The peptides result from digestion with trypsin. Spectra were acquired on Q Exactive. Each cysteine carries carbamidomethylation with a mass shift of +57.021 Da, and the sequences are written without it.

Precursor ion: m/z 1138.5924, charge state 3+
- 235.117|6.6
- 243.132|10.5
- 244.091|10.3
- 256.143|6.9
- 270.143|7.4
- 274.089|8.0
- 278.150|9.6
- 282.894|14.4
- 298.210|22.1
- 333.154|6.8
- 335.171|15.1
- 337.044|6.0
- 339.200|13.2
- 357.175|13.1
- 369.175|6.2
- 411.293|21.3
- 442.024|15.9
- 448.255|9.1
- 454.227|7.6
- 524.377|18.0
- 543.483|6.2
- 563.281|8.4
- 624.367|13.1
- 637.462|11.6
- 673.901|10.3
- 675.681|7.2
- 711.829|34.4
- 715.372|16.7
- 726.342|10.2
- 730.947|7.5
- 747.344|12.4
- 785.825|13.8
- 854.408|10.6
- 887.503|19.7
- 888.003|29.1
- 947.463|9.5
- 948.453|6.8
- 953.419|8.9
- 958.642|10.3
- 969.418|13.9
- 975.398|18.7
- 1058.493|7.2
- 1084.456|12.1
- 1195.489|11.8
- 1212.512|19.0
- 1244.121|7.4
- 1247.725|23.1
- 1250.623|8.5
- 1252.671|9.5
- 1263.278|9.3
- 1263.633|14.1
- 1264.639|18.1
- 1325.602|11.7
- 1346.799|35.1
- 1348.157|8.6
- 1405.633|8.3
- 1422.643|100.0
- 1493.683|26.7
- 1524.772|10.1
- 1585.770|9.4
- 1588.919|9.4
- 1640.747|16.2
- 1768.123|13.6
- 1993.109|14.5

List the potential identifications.
#1 ILALILLAHSSDVLENAFAPLQDDQYDLGMK	99%

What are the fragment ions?
1422.643	y12+
1346.799	b13+
711.829	y12++
888.003	b17++ isotope
1493.683	y13+
1247.725	b12+
298.210	b3+
411.293	b4+
887.503	b17++
1212.512	y10+
524.377	b5+
1640.747	y14+
335.171	y3+
969.418	y8+
339.200	int(PLQ)
357.175	int(LEN)
624.367	b12++
747.344	y13++
1084.456	y9+
1195.489	y10-NH3+
1325.602	y11+
637.462	b6+
854.408	y7+
243.132	int(LE)
673.901	b13++
958.642	b9+
244.091	int(EN)
726.342	y6+
278.150	y2+
1588.919	b15+
1585.770	y29-NH3++
448.255	y4+
563.281	y5+
1405.633	y12-NH3+
454.227	int(PLQD)
333.154	int(NAF)